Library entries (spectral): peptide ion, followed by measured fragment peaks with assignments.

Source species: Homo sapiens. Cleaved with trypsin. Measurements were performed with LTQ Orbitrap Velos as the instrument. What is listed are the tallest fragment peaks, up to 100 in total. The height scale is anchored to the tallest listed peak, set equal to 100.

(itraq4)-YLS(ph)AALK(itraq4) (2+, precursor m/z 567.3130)
102.055 2
120.081 6
136.076 3 Y immonium
139.086 2
143.110 3
145.108 53 intact tag
154.048 3
163.118 2
167.082 6
174.128 4
175.119 6
183.150 3
185.071 6
195.077 4
199.108 4
202.131 3
204.146 2
211.145 4
212.104 2
213.067 6
214.130 5
218.163 2
227.103 5
228.183 9
232.141 9
240.098 2
246.157 9
246.193 5
254.150 2
272.172 2
278.151 3
280.182 8 a(1)+
282.089 3
284.113 4
289.212 8
291.215 100 y(1)+
297.187 2
301.199 7
303.182 3
306.667 2
308.174 20 b(1)+
312.109 4
317.229 2
325.187 4
326.169 3
331.174 3
335.175 2
345.227 13
351.143 2
370.257 2
377.205 2
378.246 5
386.263 3
388.268 26
389.220 3
402.295 2
404.299 35 y(2)+
416.224 3
421.259 2 b(2)+
429.089 13
430.315 4
432.271 2
433.238 2
438.278 3
439.271 2
444.254 9
444.333 17
444.578 3
451.249 3
456.293 3
457.290 2
458.310 16 y(3)-NH3+
460.257 3
468.221 5
475.336 15 y(3)+
479.242 2
488.249 3
490.278 11 b(3)-H3PO4+
491.323 3
516.835 2
518.326 13 prec-H3PO4++
527.334 3
533.321 3
542.351 2
543.277 3
546.374 11 y(4)+
561.316 10 b(4)-H3PO4+
574.372 3
604.357 3
613.385 2
615.395 24 y(5)-H3PO4+
632.352 9 b(5)-H3PO4+
633.426 2
643.389 8
650.374 2
688.453 3
728.477 15 y(6)-H3PO4+
888.572 3
891.544 18
910.550 2
ID confidence: 99%

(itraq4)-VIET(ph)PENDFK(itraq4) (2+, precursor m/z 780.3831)
101.088 1
120.081 2 F immonium
143.103 1
143.109 2
145.109 66 intact tag
153.103 2
181.098 5
199.108 3 int PE-CO
209.093 3 int PE-H2O
216.183 31 a(1)+
227.103 5 int PE
228.183 5
230.078 2 int ND
242.175 1
243.194 2
244.178 59 b(1)+
246.195 3
264.135 8
282.145 1
289.212 1
290.216 1
291.216 47 y(1)+
292.130 4
294.182 2
301.200 4
310.141 5
319.704 1
326.172 1
329.268 3 a(2)+
341.146 4 int PEN
356.281 1
357.263 15 b(2)+
390.683 41
420.275 2 y(2)-H2O+
421.172 2
436.281 2
437.282 3
438.137 1
438.182 2
438.285 100 y(2)+
448.268 1
456.174 9 int PEND
458.310 4 a(3)+
486.306 11 b(3)+
518.275 2
535.215 1
535.304 2 y(3)-H2O+
536.282 1 y(3)-NH3+
539.211 3
551.335 1
553.312 8 y(3)+
569.343 28 b(4)-H3PO4+
575.247 2
587.356 1
633.292 1
649.344 1 y(4)-H2O+
650.271 3
650.300 3
651.316 1
667.354 12 y(4)+
682.381 1
749.347 1
778.389 3 y(5)-H2O+
796.396 3 y(5)+
806.378 1
807.370 1
875.440 2 y(6)-H2O+
876.427 2 y(6)-NH3+
893.450 11 y(6)+
976.485 2 y(7)-H3PO4+
1087.517 2
1317.685 2
ID confidence: 99%

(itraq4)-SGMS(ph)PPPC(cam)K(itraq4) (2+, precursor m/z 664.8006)
101.091 3
102.095 3
110.071 3
126.055 6
139.087 5
145.108 49 intact tag
159.088 16
163.119 3
167.081 16
175.119 8
179.048 3
188.150 3
195.076 5
195.113 4 int PP
200.151 7
204.146 10 a(1)+
228.146 10
228.182 10
232.141 17 b(1)+
246.193 4
250.118 5
252.170 3
258.090 3 int PC(cam)
264.134 13
270.127 6
274.188 4 y(1)-NH3+
276.101 9
279.645 19
289.163 15 b(2)+
291.215 70 y(1)+
292.145 7
305.194 5
323.180 4 y(4)++
327.148 4
329.195 4
330.191 4
344.205 12
355.143 5 int PPC(cam)
357.189 7
360.236 5
373.154 13
378.246 27
388.264 8
392.207 18 a(3)+
399.210 5
405.733 4
414.180 5
417.222 8
420.203 9 b(3)+
429.257 3
438.283 10
442.175 6
444.241 39
444.494 4
444.545 8
444.586 3
447.270 4
451.245 28 y(2)+
457.289 4
458.237 5
460.262 4
461.228 3
465.278 22
470.248 8
471.210 4
485.283 7
486.231 10
487.227 4
488.260 15
489.224 76 b(4)-H3PO4+
499.228 3
501.248 6
507.236 5
517.237 3
531.297 3
540.784 3
548.298 76 y(3)+
550.299 6
554.343 4
555.252 8
558.283 18
559.293 19
574.795 5
583.799 32
586.278 14 b(5)-H3PO4+
592.805 9
612.347 9
615.808 7 prec-H3PO4++
627.340 3 y(4)-H2O+
644.347 3
645.350 100 y(4)+
674.325 4
681.368 14
742.404 21 y(5)+
792.400 5
810.408 7
921.440 3
939.448 3
1022.490 11
1086.517 5
ID confidence: 99%

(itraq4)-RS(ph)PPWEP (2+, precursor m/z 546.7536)
102.055 4 E immonium
124.112 4
126.055 24
130.065 54
137.090 5
139.086 8
145.108 31 intact tag
155.081 12
159.092 28 W immonium
167.081 8
167.118 19
170.060 7
175.119 8
181.098 4
185.619 5
195.113 23
198.107 15
200.111 7
201.113 8
204.145 5
209.092 7
212.152 5
214.130 9
227.103 46 y(2)-H2O+
228.147 6
228.183 7
232.142 12
234.146 86
234.607 6
236.103 10
254.114 10
256.145 25
259.189 23
264.134 10
267.128 5
268.675 29
277.680 13
282.145 5
282.673 23 b(4)-H3PO4++
283.135 9
284.140 25
291.215 100
291.678 11
299.102 7
301.214 5 b(1)+
310.200 28
316.128 5
317.664 34
331.662 4 b(4)++
333.155 7
333.207 8
348.237 6
351.167 25
353.198 29
361.200 9
361.715 22
362.250 10
368.229 6
370.233 96 b(2)-H3PO4+
370.721 23
375.713 8 b(5)-H3PO4++
381.194 20
384.717 8
388.272 6
390.281 6
391.288 10
392.261 6
402.250 6
404.300 4
410.704 20
413.182 16 y(3)-H2O+
420.261 6
429.088 36
440.234 6 b(6)-H3PO4++
444.214 6
446.290 6
447.300 6
448.215 8
448.306 20
449.238 9
450.260 6
467.286 7 b(3)-H3PO4+
474.283 5
475.305 5
482.240 14
510.235 27 y(4)-H2O+
517.312 30
519.324 5
528.242 7 y(4)+
625.294 7 y(5)+
705.394 5
722.420 18
740.430 13
750.413 9 b(5)-H3PO4+
768.425 11
776.469 5
820.394 4
851.462 7
869.476 10
897.461 5
ID confidence: 99%

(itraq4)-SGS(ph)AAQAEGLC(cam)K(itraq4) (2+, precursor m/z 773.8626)
101.087 2
133.043 3 C(cam) immonium
145.108 35 intact tag
163.119 3
167.082 3
175.119 4
181.097 35
187.072 3 int EG
191.081 6
195.076 3
200.103 3 int AQ
204.146 11 a(1)+
208.108 25
209.092 25
228.183 13
232.108 6
232.141 15 b(1)+
233.128 3
236.103 9
246.193 7
258.108 3 int AEG
260.103 2
272.172 3
273.169 3
288.178 3
289.163 6 b(2)+
291.215 100 y(1)+
301.199 5
304.160 2
306.190 5
307.145 3
329.122 3
331.173 7
339.724 20
347.135 8
358.184 47 b(3)-H3PO4+
360.236 4
365.145 3
371.172 3
376.194 3
388.250 17
389.248 3
392.263 3
397.238 3
398.182 8
401.226 17
402.254 2
406.242 13
416.192 12
429.088 4
429.221 46 b(4)-H3PO4+
433.235 3 y(2)-H2O+
434.218 5 y(2)-NH3+
444.181 4
444.255 6
444.292 4
444.579 85
447.233 4
451.245 56 y(2)+
461.758 2
467.311 2
472.264 7
485.301 2
500.258 28 b(5)-H3PO4+
503.258 6
517.282 8
518.271 4
533.827 3
534.337 11
564.328 11 y(3)+
579.255 4
582.337 3
586.318 3
591.814 2
600.321 6
621.351 38 y(4)+
628.317 26 b(6)-H3PO4+
632.301 7
646.326 4
649.366 3
671.362 3
678.440 19
679.374 4
679.469 3
699.355 9 b(7)-H3PO4+
703.304 2
724.874 6 prec-H3PO4++
732.382 7 y(5)-H2O+
750.393 12 y(5)+
765.381 3
793.466 7
821.430 14 y(6)+
828.398 5 b(8)-H3PO4+
885.419 5 b(9)-H3PO4+
904.497 3
922.512 4
932.462 4 y(7)-NH3+
1160.570 3
1304.640 7
1320.666 5
ID confidence: 99%